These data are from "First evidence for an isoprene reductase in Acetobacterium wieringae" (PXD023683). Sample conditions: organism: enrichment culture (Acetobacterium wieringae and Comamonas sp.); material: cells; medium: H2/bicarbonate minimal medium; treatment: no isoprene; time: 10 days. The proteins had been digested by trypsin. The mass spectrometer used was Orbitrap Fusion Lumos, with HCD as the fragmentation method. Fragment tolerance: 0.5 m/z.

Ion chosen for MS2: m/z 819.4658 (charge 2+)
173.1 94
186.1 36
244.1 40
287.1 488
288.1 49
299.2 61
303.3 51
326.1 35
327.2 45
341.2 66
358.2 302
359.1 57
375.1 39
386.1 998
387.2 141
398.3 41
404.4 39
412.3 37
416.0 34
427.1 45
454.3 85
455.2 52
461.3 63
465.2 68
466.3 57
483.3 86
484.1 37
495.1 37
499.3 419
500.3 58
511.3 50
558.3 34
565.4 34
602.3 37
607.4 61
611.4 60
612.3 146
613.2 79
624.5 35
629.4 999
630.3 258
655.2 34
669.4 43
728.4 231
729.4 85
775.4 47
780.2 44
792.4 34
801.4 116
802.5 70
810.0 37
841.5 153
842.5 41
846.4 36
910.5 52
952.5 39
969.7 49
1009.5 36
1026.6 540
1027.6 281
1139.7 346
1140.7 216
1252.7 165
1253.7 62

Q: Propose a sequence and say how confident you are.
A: (carb)-ENVIIGQLVPAGTGVK [probable, 90%]

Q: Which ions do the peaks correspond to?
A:
m/z 303.3: y3 +GVK
m/z 404.4: y4 +T
m/z 461.3: y5 +G
m/z 629.4: y7 +PA
m/z 728.4: y8 +V
m/z 841.5: y9 +L
m/z 969.7: y10 +Q
m/z 1026.6: y11 +G
m/z 1139.7: y12 +I
m/z 1252.7: y13 +I
m/z 173.1: b1 +(carb)-E
m/z 287.1: b2 +N
m/z 386.1: b3 +V
m/z 499.3: b4 +I
m/z 612.3: b5 +I
m/z 669.4: b6 +G
m/z 910.5: b8 +QL
m/z 611.4: y7-H2O
m/z 952.5: y10-NH3
m/z 358.2: a3
m/z 387.2: b3 13C
m/z 500.3: b4 13C
m/z 630.3: y7 13C
m/z 729.4: y8 13C
m/z 842.5: y9 13C
m/z 1027.6: y11 13C
m/z 1140.7: y12 13C
m/z 1253.7: y13 13C